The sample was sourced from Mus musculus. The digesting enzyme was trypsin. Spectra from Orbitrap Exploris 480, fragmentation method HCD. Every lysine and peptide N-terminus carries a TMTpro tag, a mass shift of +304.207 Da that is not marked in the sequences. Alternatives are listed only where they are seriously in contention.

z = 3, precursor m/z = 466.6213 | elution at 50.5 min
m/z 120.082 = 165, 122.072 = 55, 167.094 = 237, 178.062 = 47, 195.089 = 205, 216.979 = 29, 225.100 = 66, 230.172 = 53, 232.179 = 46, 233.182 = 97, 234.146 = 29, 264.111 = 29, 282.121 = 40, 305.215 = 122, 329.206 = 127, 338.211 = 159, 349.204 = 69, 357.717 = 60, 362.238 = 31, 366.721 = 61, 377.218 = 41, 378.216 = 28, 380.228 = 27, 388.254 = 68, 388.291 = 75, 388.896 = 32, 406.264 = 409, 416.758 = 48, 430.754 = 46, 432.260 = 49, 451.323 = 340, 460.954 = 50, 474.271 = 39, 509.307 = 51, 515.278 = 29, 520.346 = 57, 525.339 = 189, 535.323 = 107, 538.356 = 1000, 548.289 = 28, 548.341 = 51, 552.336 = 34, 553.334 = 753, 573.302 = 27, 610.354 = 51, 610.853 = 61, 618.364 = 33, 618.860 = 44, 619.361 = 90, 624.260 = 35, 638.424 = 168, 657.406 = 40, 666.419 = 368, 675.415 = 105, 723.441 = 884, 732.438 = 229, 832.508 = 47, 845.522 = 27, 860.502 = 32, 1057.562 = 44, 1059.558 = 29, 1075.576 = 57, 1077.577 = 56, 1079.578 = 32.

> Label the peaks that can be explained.
451.323 = y1, 538.356 = y2, 675.415 = y3, 338.211 = y3^2, 732.438 = y4, 366.721 = y4^2, 845.522 = y5, 406.264 = b1, 553.334 = b2, 666.419 = b3, 723.441 = b4, 860.502 = b5, 430.754 = b5^2, 474.271 = b6^2, 520.346 = y2-18, 657.406 = y3-18, 329.206 = y3-18^2, 357.717 = y4-18^2, 535.323 = b2-18, 525.339 = a2, 638.424 = a3, 832.508 = a5, 167.094 = internal GH-28, 195.089 = internal GH, 225.100 = internal HS, 264.111 = internal GHS-18, 282.121 = internal GHS, 120.082 = immonium F, 305.215 = tag ion

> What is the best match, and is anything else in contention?
TFIGHSK 0.99

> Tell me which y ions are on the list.
y1, y2, y3, y4 and y5.

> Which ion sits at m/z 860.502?
That's b5 at m/z 860.502, in other words the first 5 residues (TFIGH), charge 1+.

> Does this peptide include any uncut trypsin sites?
It has none.